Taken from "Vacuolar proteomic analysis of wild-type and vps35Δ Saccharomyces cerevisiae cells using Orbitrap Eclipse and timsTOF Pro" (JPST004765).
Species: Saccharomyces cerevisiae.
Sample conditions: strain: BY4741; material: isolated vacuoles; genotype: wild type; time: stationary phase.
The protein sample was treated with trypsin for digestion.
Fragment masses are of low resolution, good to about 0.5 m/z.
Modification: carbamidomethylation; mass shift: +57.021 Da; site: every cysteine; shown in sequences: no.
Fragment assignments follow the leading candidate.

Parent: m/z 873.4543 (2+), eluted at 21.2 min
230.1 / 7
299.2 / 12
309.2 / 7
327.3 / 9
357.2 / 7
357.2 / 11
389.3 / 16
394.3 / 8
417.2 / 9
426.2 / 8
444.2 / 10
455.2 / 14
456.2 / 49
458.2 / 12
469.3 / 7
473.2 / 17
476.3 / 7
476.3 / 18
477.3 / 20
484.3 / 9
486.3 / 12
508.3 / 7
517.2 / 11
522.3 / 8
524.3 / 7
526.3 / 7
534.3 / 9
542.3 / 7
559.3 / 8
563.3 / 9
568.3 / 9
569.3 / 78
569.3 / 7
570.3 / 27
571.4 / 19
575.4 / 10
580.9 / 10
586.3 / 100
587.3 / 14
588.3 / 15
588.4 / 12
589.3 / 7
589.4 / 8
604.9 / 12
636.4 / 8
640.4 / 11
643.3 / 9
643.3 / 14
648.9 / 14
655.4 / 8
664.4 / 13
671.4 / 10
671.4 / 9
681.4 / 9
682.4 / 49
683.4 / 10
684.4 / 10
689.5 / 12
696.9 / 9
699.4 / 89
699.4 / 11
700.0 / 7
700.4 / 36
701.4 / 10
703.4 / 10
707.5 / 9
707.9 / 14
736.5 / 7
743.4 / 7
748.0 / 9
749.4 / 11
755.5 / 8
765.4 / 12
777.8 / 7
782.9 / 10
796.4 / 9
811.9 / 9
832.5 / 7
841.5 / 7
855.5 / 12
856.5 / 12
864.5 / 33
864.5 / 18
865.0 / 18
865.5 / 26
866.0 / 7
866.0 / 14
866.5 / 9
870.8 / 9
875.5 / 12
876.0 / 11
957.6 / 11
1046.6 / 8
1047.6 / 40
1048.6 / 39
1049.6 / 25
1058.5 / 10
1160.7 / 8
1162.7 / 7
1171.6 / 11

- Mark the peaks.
  230.1 is b2 | 389.3 is y3 | 455.2 is b4-H2O | 456.2 is b4-NH3 | 473.2 is b4 | 476.3 is y4 | 524.3 is y9²⁺ | 568.3 is b5-H2O | 569.3 is b5-NH3 | 575.4 is y5 | 580.9 is y10²⁺ | 586.3 is b5 | 587.3 is b5 iso1 | 671.4 is a6 or y6-NH3 | 681.4 is b6-H2O | 682.4 is b6-NH3 | 683.4 is b6-NH3 iso1 | 699.4 is b6 | 796.4 is b7 | 864.5 is p-H2O²⁺ | 1047.6 is y9 | 1058.5 is b9 | 1160.7 is y10 | 1171.6 is b10

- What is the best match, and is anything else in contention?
    QTNELLPM(+15.99)DLVSITR | very high, 99%

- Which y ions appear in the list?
  y3, y4, y5, y9 and y10.

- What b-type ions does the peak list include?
  b2, b4, b5, b6, b7, b9 and b10.